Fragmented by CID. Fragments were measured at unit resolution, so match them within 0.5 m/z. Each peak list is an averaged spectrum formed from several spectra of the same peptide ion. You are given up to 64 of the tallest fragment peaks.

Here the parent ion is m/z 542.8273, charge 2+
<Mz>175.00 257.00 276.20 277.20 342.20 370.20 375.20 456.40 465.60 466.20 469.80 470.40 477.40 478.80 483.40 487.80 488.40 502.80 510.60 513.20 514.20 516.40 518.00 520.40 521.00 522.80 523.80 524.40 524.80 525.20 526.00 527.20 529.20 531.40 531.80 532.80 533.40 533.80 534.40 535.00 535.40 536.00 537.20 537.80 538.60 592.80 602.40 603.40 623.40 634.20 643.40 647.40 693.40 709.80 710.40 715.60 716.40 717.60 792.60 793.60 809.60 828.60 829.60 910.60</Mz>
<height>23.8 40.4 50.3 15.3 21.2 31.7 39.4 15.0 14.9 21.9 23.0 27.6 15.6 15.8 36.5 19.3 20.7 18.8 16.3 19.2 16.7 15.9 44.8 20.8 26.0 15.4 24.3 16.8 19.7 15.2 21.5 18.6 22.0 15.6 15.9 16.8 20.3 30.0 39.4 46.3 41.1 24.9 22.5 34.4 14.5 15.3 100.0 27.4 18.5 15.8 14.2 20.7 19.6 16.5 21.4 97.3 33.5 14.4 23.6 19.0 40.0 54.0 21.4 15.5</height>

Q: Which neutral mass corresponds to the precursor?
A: It is 1083.640 Da, since (m/z − 1.00728) × 2 gives that value.

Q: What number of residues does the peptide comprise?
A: It contains 10 residues.

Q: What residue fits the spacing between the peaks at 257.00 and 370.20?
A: Measured gap 113.20 versus residue mass 113.08: a match to leucine or isoleucine (L/I).

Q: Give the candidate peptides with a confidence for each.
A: AGQIINLVTR (confidence 99%)

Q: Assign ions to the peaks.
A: 175.00 [y1], 276.20 [y2], 375.20 [y3], 488.40 [y4], 602.40 [y5], 715.60 [y6], 828.60 [y7], 478.80 [y8²⁺], 257.00 [b3], 370.20 [b4], 483.40 [b5], 710.40 [b7], 809.60 [b8], 910.60 [b9], 466.20 [b5-NH3], 693.40 [b7-NH3], 342.20 [a4], 533.80 [prec-H2O²⁺], 603.40 [y5 13C], 716.40 [y6 13C], 829.60 [y7 13C]

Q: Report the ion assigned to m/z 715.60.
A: It is y6 at m/z 715.60: the last 6 residues (INLVTR), charge 1+.

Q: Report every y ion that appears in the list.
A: y1, y2, y3, y4, y5, y6, y7 and y8.